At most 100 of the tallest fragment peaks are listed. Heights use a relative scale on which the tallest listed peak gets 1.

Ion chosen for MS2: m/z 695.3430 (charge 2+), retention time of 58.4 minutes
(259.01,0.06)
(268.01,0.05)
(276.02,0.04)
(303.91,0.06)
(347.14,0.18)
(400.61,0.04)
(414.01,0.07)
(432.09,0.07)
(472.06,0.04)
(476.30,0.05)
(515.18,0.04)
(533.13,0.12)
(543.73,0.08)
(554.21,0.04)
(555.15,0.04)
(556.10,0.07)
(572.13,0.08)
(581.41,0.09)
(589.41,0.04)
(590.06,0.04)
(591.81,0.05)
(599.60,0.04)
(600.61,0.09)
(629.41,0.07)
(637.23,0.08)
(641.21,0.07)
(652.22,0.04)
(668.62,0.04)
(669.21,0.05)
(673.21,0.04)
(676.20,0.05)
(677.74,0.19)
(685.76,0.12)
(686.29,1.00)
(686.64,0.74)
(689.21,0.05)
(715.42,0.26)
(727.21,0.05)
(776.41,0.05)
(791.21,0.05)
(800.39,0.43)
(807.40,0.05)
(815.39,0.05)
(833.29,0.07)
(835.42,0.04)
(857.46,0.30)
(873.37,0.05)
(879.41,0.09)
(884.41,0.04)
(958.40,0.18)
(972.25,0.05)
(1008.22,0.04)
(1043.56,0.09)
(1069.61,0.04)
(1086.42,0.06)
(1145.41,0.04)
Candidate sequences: {"DGMQTGPNLEATR": "very strong, 99%"}
PTMs: none; Formula: C55H92N18O22S; Intensity explained: 49%; Observed mass: 1388.671 Da
Peak assignments: 259.01 y(2)-17; 303.91 b(3); 347.14 y(3); 400.61 y(7)^2; 414.01 b(4)-18; 432.09 b(4); 476.30 y(4); 515.18 b(5)-18; 533.13 b(5); 543.73 y(10)^2; 572.13 b(6)-18; 589.41 y(5); 590.06 b(6); 669.21 b(7)-18; 686.29 precursor-18^2; 800.39 y(7); 857.46 y(8); 958.40 y(9); 1043.56 b(10)

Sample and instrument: This one is from Desulfococcus multivorans DSM 2059. The sample: strain: 1be1 (DSM 2059); material: cells; extract: whole-cell lysate, tryptic digest (soluble proteins, shotgun). The enzyme used for digestion was trypsin. Acquisition was done on Bruker Daltonics amaZon series. Fragments were measured at unit resolution, so match them within 0.5 m/z.